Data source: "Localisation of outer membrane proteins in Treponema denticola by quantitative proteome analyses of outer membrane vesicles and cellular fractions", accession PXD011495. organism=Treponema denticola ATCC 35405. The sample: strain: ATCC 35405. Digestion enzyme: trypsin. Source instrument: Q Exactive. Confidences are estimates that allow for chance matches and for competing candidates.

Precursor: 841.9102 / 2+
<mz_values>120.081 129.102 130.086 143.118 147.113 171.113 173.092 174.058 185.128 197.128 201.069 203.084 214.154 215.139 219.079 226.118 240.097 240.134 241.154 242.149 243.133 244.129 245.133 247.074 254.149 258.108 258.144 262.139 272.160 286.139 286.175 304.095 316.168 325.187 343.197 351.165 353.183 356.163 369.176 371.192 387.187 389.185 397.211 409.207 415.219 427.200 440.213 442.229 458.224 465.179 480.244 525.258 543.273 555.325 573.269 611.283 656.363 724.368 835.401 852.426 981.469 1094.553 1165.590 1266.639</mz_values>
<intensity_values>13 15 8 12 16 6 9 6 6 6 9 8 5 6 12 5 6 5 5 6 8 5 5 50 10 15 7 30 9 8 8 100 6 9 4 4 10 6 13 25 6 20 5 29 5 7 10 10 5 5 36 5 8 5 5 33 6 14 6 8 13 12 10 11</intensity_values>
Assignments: 147.113 y1 | 262.139 y2 | 409.207 y3 | 480.244 y4 | 611.283 y5 | 724.368 y6 | 852.426 y7 | 981.469 y8 | 1094.553 y9 | 1165.590 y10 | 1266.639 y11 | 247.074 b2 | 304.095 b3 | 129.102 y1-18 | 130.086 y1-17 | 244.129 y2-18 | 835.401 y7-17 | 219.079 a2 | 143.118 GL-28 internal | 171.113 GL internal | 173.092 TA internal | 185.128 AL internal | 197.128 LT-18 internal | 203.084 MA internal | 214.154 QI-28 internal | 215.139 LT internal | 240.097 EQ-18 internal | 242.149 QI internal | 243.133 LE internal | 245.133 IM internal | 254.149 GLT-18 internal | 258.108 EQ internal | 272.160 GLT internal | 286.139 DGL internal | 286.175 LTA internal | 316.168 IMA internal | 343.197 GLTA internal | 353.183 LEQ-18 internal | 371.192 LEQ internal | 387.187 DGLT internal | 415.219 TALE internal | 442.229 ALEQ internal | 465.179 MAFD internal | 120.081 Imm-F
Interpretation: MDGLTALEQIMAFDK
Assignment confidence: very high
Modified residues: none; Molecular formula: C73H119N17O24S2; Bonds covered: 13 of 14; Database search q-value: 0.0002; Source protein: Chemotaxis protein CheY (cheY, F7IVK6); Measured neutral mass: 1681.806 Da